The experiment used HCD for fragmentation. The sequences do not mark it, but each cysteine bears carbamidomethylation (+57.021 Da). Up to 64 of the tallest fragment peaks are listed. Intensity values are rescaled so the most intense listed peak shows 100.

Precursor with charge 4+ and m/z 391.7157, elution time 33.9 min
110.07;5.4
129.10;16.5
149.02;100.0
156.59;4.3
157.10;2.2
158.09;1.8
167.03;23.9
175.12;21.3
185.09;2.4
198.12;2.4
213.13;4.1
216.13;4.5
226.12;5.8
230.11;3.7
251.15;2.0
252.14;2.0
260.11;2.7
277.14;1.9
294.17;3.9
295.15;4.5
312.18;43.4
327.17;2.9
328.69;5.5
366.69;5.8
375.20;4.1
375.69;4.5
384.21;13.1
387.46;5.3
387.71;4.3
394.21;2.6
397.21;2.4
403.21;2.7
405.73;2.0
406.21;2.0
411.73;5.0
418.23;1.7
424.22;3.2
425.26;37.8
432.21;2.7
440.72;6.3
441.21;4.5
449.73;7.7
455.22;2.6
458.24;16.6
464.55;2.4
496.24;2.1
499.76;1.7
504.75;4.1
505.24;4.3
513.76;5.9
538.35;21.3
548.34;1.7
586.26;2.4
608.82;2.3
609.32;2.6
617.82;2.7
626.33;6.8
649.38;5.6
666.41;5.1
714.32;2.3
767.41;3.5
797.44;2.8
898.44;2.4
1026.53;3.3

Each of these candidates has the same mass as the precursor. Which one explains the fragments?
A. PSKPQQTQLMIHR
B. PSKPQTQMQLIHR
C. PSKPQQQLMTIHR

B, that is, PSKPQTQMQLIHR.

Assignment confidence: almost certain, 99%
Fragment ions: 312.18 [y2], 425.26 [y3], 175.12 [y1], 538.35 [y4], 384.21 [b7^2], 449.73 [b8^2], 626.33 [y10^2], 440.72 [b8-18^2], 513.76 [b9^2], 226.12 [int(PQ)], 649.38 [y5-17], 110.07 [immonium H], 387.46 [precursor-17^4], 666.41 [y5], 216.13 [int(SK)], 441.21 [b8-17^2], 375.69 [b7-17^2], 295.15 [y2-17], 387.71 [precursor-17^4 iso1], 156.59 [y2^2], 505.24 [b9-17^2], 504.75 [b9-18^2], 375.20 [b7-18^2], 213.13 [y3^2], 294.17 [y2-18], 230.11 [int(QT)], 767.41 [b7], 327.17 [int(PQT)], 797.44 [y6], 260.11 [int(QM)], 198.12 [int(PQ-28)], 898.44 [b8], 185.09 [b2], 586.26 [int(PQTQM)], 714.32 [int(PQTQMQ)], 157.10 [b3^2], 251.15 [int(IH)], 158.09 [y1-17]